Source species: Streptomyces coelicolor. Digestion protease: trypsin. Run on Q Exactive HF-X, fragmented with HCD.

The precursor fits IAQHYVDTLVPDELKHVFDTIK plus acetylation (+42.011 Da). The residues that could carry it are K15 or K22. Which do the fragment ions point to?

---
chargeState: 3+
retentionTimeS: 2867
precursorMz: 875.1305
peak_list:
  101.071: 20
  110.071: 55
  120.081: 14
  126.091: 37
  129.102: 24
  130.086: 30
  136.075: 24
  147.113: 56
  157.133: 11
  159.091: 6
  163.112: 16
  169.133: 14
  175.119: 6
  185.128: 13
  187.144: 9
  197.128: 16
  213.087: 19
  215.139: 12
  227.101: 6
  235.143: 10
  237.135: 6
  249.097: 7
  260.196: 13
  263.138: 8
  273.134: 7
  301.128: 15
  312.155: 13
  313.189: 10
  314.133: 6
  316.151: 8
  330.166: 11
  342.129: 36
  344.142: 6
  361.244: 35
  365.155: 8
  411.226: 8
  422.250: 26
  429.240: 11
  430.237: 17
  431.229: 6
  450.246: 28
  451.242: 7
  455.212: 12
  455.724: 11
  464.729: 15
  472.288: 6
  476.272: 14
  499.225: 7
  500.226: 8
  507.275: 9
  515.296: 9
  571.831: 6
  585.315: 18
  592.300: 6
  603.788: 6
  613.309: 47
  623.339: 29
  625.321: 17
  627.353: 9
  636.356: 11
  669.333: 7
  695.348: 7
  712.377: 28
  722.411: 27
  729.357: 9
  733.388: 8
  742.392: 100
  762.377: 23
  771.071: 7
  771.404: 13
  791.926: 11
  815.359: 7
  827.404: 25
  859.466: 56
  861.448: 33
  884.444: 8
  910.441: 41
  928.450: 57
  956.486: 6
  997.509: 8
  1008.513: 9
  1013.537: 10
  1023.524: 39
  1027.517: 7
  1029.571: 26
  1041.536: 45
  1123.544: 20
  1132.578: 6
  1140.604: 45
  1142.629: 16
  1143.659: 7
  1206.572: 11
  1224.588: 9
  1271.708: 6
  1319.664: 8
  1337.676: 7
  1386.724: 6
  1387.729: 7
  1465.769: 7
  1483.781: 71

The answer is K15, corresponding to IAQHYVDTLVPDELK(+42.01)HVFDTIK. Take y1 at 147.113, y3 at 361.244 and y7 at 859.466: this evidence fits K15 and not K22.

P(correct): 0.99
Annotated peaks:
* 742.392 = y12^2+
* 1483.781 = y12
* 928.450 = b8
* 859.466 = y7
* 147.113 = y1
* 110.071 = H immonium
* 613.309 = b5
* 1140.604 = b10
* 1041.536 = b9
* 910.441 = b8-18
* 1023.524 = b9-18
* 126.091 = K(ac)-17 immonium
* 342.129 = int. PDE
* 361.244 = y3
* 130.086 = y1-17
* 623.339 = y5
* 712.377 = b6
* 450.246 = b4
* 722.411 = y6
* 422.250 = a4
* 1029.571 = y8
* 827.404 = b7
* 136.075 = Y immonium
* 129.102 = y1-18
* 762.377 = int. PDELK(+42.01)H
* 101.071 = Q immonium
* 213.087 = int. PD
* 585.315 = a5
* 625.321 = int. PDELK(+42.01)
* 430.237 = y7^2+
* 197.128 = int. VP
* 464.729 = b8^2+
* 301.128 = int. HY
* 120.081 = F immonium
* 169.133 = int. VP-28
* 476.272 = y4
* 185.128 = b2
* 771.404 = y19^3+ isotope
* 312.155 = int. VPD
* 260.196 = y2
* 215.139 = int. TL
* 455.212 = int. PDEL
* 455.724 = b8-18^2+
* 636.356 = y10^2+
* 330.166 = int. DTL
* 157.133 = a2
* 791.926 = y13^2+
* 313.189 = b3
* 235.143 = int. YV-28
* 1013.537 = a9
* 627.353 = y10-18^2+
* 187.144 = int. TL-28
* 733.388 = y12-18^2+
* 263.138 = int. YV
* 316.151 = int. VDT
* 500.226 = int. AQHY
* 695.348 = b6-17
* 273.134 = int. HY-28
* 1387.729 = y11 isotope
* 771.071 = y19^3+
* 1465.769 = y12-18
* 1271.708 = y10
* 571.831 = y9^2+
* 1386.724 = y11
* 237.135 = int. HV